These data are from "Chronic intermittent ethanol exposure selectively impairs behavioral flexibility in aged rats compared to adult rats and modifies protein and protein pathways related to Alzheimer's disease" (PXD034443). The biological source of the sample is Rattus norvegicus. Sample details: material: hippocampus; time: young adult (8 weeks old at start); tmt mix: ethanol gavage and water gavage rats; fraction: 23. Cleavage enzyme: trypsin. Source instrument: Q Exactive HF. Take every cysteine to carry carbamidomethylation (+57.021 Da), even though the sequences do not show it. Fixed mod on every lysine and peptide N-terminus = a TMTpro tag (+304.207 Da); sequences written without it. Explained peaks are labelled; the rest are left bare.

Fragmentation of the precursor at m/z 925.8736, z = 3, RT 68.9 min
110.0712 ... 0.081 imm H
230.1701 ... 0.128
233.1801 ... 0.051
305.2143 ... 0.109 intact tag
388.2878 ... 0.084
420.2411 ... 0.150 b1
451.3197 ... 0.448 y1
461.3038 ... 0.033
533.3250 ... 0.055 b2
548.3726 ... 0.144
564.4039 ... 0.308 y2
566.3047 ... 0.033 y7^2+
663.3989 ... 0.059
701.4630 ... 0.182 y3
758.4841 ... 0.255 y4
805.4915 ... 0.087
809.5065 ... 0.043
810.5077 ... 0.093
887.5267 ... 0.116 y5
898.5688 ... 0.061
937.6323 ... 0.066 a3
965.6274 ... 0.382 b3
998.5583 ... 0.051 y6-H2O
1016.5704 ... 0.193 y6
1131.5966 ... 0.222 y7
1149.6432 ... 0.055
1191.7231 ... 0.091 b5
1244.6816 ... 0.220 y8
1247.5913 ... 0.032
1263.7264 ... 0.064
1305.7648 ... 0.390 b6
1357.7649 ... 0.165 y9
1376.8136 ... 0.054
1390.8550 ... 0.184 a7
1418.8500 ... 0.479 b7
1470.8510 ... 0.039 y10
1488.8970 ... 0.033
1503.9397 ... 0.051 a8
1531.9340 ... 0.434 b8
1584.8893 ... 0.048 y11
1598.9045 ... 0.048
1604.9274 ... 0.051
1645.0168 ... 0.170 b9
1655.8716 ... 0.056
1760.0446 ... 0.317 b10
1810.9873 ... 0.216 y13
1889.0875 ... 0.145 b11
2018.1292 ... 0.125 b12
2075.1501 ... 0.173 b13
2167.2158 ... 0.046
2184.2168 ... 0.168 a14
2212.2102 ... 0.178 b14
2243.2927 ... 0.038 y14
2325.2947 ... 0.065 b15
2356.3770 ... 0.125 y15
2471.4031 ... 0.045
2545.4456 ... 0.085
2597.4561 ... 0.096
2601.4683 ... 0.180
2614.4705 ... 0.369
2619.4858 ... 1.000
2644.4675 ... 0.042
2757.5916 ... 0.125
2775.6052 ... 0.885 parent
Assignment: DLKPENILLDEEGHIK (99%)
Elemental formula: C106[13C]21H210N24[15N]6O37
Calculated mass: 2774.6000 Da
Precursor mass error: -0.4 ppm
Backbone bonds with an ion: 14 of 15
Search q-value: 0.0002
Observed mass: 2774.599 Da